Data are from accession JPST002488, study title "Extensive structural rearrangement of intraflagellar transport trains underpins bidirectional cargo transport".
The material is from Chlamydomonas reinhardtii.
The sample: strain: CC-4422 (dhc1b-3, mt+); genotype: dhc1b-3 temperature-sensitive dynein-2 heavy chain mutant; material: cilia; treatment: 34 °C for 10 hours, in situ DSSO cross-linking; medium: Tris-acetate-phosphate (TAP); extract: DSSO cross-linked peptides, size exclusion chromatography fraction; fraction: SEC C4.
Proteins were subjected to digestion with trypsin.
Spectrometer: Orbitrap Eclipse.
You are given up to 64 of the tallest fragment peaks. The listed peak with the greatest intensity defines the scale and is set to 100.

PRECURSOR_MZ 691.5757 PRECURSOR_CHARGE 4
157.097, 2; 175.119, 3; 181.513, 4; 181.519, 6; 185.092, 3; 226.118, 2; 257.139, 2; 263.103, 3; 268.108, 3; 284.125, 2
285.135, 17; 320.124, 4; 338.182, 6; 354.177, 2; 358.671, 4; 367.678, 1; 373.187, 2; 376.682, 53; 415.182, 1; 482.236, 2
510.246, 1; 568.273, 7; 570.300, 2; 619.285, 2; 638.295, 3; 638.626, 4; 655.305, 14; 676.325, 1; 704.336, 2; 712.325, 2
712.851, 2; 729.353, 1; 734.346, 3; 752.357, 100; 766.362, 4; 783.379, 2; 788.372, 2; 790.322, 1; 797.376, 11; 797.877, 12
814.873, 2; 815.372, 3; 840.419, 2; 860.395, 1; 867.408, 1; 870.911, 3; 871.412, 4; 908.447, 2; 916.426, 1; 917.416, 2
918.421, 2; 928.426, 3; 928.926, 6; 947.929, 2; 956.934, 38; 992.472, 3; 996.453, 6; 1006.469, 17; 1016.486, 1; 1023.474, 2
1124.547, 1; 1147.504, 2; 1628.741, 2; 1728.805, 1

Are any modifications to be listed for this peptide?
Nope.

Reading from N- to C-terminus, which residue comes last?
R (arginine).

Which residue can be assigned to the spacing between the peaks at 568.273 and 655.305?
The observed gap, 87.032, agrees with the residue mass of serine (S), 87.032.

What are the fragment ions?
175.119 y1, 338.182 y2, 568.273 y4, 655.305 y5, 752.357 y6, 376.682 y6(2+), 908.447 y8, 1023.474 y9, 285.135 b2, 510.246 b4, 766.362 b6, 867.408 b7, 996.453 b8, 1124.547 b9, 704.336 b12(2+), 797.376 b13(2+), 870.911 b14(2+), 928.426 b15(2+), 619.285 b15(3+), 956.934 b16(2+), 1006.469 b17(2+), 734.346 y6-18, 367.678 y6-18(2+), 788.372 b13-18(2+), 947.929 b16-18(2+), 257.139 a2, 157.097 int. GV, 185.092 int. PS, 226.118 int. PQ, 263.103 int. FD, 284.125 int. PEG, 320.124 int. FDG, 354.177 int. PQQ, 415.182 int. PSTE, 482.236 int. PQQQ, 712.325 int. PQQQTE, 797.877 b13(2+)+i, 871.412 b14(2+)+i, 928.926 b15(2+)+i

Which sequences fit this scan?
FHPQQQTEKPEGWFDGVPSTEYR [99%]

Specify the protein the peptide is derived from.
Uncharacterized protein (CHLRE_06g278194v5, A8J907), residues 227 to 249.

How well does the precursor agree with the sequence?
Error +0.4 ppm vs. calculated m/z 691.5754.

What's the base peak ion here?
The signal at m/z 752.357 corresponds to y6, namely the last 6 residues (PSTEYR), charge 1+.

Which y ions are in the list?
y1, y2, y4, y5, y6, y8 and y9.